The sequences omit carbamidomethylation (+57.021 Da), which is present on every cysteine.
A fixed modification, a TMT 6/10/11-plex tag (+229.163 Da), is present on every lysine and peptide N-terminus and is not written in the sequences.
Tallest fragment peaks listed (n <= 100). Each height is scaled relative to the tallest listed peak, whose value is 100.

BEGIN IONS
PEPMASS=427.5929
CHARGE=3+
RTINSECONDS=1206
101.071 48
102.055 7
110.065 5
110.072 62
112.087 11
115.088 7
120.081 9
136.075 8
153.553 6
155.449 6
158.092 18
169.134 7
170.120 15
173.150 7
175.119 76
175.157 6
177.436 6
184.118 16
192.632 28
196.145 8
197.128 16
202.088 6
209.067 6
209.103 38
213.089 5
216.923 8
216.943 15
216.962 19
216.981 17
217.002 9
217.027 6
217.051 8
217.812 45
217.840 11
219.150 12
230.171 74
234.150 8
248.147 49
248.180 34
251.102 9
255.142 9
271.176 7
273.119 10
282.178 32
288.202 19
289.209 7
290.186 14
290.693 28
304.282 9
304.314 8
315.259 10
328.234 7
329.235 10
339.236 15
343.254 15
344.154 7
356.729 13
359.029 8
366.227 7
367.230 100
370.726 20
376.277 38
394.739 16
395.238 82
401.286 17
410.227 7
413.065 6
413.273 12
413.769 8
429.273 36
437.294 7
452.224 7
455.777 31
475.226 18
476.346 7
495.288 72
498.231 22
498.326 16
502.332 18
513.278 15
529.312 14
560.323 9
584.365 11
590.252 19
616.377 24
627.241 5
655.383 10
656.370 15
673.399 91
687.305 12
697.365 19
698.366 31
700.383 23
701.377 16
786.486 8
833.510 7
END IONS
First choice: HQIGNTLIR - 0.99
Mass error: +0.4 ppm
Explained intensity: 42%
Identified fragments: 175.119 = y1 | 288.202 = y2 | 401.286 = y3 | 502.332 = y4 | 616.377 = y5 | 673.399 = y6 | 786.486 = y7 | 367.230 = b1 | 184.118 = b1(2+) | 495.288 = b2 | 248.147 = b2(2+) | 158.092 = y1-17 | 271.176 = y2-17 | 192.632 = y3-17(2+) | 655.383 = y6-18 | 656.370 = y6-17 | 339.236 = a1 | 273.119 = internal-GNT | 101.071 = imm Q | 110.072 = imm H | 112.087 = imm R-17 | 230.171 = tag ion

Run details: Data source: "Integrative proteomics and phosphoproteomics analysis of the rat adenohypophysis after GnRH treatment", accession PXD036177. The sample derives from Rattus norvegicus. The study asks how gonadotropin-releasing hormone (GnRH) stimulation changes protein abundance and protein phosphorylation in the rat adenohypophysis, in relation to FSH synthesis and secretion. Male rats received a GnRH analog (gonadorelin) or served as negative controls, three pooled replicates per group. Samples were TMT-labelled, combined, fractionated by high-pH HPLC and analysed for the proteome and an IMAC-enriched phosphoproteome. Conditions of this sample: material: adenohypophysis; multiplexed conditions: negative control and GnRH (gonadorelin) treated. Enzyme used for proteolysis: trypsin. Which instrument and fragmentation? Q Exactive HF and HCD.